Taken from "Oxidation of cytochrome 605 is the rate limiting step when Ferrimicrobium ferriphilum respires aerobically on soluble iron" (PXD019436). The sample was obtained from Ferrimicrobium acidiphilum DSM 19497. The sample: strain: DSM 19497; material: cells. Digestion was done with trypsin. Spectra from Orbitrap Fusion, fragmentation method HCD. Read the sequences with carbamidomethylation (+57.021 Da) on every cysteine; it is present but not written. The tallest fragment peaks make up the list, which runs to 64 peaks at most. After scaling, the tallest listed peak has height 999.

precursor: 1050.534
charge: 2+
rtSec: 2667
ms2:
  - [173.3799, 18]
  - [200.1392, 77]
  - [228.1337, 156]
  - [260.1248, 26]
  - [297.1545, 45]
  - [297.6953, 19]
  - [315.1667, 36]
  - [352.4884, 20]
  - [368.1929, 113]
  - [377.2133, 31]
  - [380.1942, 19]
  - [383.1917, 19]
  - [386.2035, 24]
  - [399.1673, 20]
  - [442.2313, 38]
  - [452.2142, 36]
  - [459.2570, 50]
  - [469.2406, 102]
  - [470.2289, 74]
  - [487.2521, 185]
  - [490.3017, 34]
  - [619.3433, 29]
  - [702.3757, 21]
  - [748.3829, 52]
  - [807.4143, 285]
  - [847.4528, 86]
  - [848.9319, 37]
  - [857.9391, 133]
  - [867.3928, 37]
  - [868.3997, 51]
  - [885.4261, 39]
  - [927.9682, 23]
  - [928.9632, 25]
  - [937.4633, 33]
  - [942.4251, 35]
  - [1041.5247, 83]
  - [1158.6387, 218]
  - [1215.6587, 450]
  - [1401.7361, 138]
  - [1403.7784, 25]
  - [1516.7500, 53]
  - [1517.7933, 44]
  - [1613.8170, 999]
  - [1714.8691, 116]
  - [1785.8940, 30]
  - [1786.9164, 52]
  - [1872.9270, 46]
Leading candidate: NLSATPDWGPTLVEELTTR - secure, 99%
Chemical formula: C92H146N24O32
Monoisotopic mass: 2099.0535 Da
Share of listed intensity explained: 89%
Bonds covered: 13 of 18
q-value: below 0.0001
From protein: Mandelamide hydrolase (mdlY, A0A0D8FUW6)
Position in protein: 12-30
Species: Ferrimicrobium acidiphilum
Measured neutral mass: 2099.053 Da
Stretches of unproven order: N1-L2, P10-L12, T17-R19
Interpreted peaks:
- a(2), 200.1392
- b(2), 228.1337
- int SAT, 260.1248
- b(3)-H2O, 297.1545
- b(3), 315.1667
- b(4)-H2O, 368.1929
- y(3), 377.2133
- b(4), 386.2035
- int PDW, 399.1673
- a(5), 459.2570
- b(5)-H2O, 469.2406
- b(5)-NH3, 470.2289
- b(5), 487.2521
- y(4), 490.3017
- y(5), 619.3433
- y(6), 748.3829
- y(14)^2+, 807.4143
- y(7), 847.4528
- y(15)-H2O^2+, 848.9319
- y(15)^2+, 857.9391
- b(8)-H2O, 867.3928
- y(17)-H2O^2+, 927.9682
- b(9), 942.4251
- precursor-H2O^2+, 1041.5247
- y(10), 1158.6387
- y(11), 1215.6587
- y(12), 1401.7361
- y(13), 1516.7500
- y(14), 1613.8170
- y(15), 1714.8691
- y(16), 1785.8940
- y(17), 1872.9270